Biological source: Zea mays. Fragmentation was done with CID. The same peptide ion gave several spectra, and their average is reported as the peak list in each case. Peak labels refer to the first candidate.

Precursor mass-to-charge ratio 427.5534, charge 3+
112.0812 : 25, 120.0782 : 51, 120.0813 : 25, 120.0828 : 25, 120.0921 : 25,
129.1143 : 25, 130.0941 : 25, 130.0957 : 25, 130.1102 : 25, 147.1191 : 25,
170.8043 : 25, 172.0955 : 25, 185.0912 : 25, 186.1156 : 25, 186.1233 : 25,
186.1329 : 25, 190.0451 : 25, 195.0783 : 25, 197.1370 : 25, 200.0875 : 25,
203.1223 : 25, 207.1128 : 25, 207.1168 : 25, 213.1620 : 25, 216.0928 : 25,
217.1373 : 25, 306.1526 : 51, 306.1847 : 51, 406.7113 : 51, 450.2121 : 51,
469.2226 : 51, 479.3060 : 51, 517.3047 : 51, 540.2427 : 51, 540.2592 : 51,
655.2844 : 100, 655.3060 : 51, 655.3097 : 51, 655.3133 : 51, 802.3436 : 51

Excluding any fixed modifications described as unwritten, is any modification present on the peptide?
No, none to report.

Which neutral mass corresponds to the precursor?
Neutral mass = 3 × (m/z − 1.00728) = 1279.638 Da.

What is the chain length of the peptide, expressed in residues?
The peptide has 11 residues.

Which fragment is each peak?
120.0813 (immonium F); 129.1143 (immonium R); 186.1233 (b2); 306.1526 (y2); 406.7113 (b8^2); 450.2121 (y7^2); 469.2226 (y3); 479.3060 (b5); 540.2592 (y4); 655.2844 (y5); 802.3436 (y6)

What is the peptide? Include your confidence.
  GKPVPFDAYMR (0.99)

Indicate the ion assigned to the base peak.
You are looking at y5 at m/z 655.2844, which corresponds to the last 5 residues (DAYMR), charge 1+.

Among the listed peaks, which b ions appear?
b2, b5 and b8.